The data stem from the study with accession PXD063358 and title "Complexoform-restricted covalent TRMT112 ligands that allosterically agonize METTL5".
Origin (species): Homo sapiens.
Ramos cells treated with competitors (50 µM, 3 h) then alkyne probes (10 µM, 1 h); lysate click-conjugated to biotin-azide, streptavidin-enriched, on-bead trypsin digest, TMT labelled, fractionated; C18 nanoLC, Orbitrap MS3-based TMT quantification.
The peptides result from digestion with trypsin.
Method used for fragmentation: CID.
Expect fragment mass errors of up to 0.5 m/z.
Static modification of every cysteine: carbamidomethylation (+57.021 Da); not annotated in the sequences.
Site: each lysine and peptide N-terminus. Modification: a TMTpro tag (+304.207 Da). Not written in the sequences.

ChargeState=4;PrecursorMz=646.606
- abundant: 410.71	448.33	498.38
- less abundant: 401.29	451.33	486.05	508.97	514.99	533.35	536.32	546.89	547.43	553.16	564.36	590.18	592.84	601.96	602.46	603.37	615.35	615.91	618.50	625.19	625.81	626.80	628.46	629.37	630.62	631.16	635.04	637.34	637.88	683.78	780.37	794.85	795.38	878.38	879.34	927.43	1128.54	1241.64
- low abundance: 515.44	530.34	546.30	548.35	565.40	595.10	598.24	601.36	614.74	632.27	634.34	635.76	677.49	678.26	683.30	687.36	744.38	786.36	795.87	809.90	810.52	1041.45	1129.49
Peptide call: KEEPHLLSNFEDFLTR (99%)
Mods: only the fixed ones
Molecular formula: C105[13C]14H185N25[15N]4O34
Bonds covered: 9 of 15
Protein: EF-hand calcium-binding domain-containing protein 4B (CRACR2A, Q9BSW2)
Organism: Homo sapiens
What each peak is: 536.32 y4, 780.37 y6, 927.43 y7, 1041.45 y8, 1128.54 y9, 1241.64 y10, 795.38 y13(2+), 530.34 y13(3+), 546.89 b4(2+), 615.35 b5(2+), 634.34 y5-NH3, 498.38 b3(2+) or y12(3+), 1129.49 y9 iso1